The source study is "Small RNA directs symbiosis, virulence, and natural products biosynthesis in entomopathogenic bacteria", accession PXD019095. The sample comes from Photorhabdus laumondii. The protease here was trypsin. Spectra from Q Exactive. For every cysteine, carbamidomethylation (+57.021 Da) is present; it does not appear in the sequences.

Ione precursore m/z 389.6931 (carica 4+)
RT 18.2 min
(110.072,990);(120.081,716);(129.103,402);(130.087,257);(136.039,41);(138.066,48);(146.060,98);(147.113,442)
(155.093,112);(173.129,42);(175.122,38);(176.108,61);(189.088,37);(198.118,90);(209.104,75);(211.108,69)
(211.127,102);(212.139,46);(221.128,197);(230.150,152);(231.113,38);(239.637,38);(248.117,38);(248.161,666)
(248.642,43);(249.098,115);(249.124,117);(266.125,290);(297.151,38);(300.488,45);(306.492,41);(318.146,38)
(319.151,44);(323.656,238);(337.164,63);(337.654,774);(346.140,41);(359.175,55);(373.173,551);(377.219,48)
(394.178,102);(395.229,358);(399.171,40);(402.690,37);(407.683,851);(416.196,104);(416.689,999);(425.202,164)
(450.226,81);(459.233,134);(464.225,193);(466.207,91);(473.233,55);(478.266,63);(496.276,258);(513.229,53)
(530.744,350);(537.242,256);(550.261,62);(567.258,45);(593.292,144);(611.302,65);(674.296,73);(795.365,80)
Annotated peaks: y(1) +K = 147.113, y(2) +T = 248.161, y(3) +F = 395.229, y(3)++ = 198.118, y(4) +T = 496.276, y(4)++ = 248.642, y(5) +D = 611.302, b(2) +HQ = 266.125, b(3) +A = 337.164, b(4) +E = 466.207, b(5) +A = 537.242, b(6) +H = 674.296, b(6)++ = 337.654, b(7)++ +A = 373.173, b(8)++ +S = 416.689, b(9)++ +I = 473.233, b(10)++ +D = 530.744, y(1)-H2O = 129.103, y(1)-NH3 = 130.087, y(2)-H2O = 230.150, y(3)-H2O = 377.219, y(4)-H2O = 478.266, y(4)-H2O++ = 239.637, y(5)-H2O = 593.292, y(5)-H2O++ = 297.151, b(2)-H2O = 248.117, b(2)-NH3 = 249.098, b(3)-H2O = 319.151, b(8)-H2O++ = 407.683, b(9)-H2O++ = 464.225, int(AH) = 209.104, int(TF-CO) = 221.128, int(TF-H2O) = 231.113, int(TF) = 249.124, imm H = 110.072, imm F = 120.081
Shortlist:
1. HQAEAHASIDTFTK, probability 99%
Calculated mass: 1554.7427 Da
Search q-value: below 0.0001
Source protein: Transcription termination/antitermination protein NusA (nusA, A0A6L9JKR9)
Position in protein: 355-368
Stretches of unproven order: H1-Q2